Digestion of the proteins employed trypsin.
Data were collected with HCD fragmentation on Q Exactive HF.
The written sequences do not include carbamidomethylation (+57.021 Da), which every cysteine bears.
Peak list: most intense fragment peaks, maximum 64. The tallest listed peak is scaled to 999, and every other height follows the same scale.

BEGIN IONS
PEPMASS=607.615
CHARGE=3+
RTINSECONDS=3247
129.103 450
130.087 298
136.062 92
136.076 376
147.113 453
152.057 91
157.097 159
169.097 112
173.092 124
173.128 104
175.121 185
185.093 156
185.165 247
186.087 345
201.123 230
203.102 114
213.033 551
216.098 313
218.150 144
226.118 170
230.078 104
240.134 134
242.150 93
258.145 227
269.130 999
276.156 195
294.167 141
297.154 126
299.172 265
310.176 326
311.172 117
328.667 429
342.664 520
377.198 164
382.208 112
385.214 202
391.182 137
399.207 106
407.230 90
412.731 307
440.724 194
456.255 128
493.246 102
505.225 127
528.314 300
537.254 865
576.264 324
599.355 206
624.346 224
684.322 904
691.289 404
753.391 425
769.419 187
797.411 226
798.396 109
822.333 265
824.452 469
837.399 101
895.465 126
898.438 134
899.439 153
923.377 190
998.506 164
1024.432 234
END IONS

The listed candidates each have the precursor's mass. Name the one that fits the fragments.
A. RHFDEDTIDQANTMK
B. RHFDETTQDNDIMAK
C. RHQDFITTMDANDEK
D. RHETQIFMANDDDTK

C: RHQDFITTMDANDEK. Totals of matched b and y ions: 3 for A, 3 for B, 16 for C and 2 for D.

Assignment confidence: 99%
Assigned peaks: 147.113 [y1], 276.156 [y2], 391.182 [y3], 505.225 [y4], 576.264 [y5], 691.289 [y6], 822.333 [y7], 923.377 [y8], 1024.432 [y9], 294.167 [b2], 537.254 [b4], 269.130 [b4^2+], 684.322 [b5], 342.664 [b5^2+], 797.411 [b6], 399.207 [b6^2+], 129.103 [y1-18], 130.087 [y1-17], 258.145 [y2-18], 203.102 [b3-17^2+], 440.724 [b7-18^2+], 186.087 [int(AN)], 230.078 [int(ND)]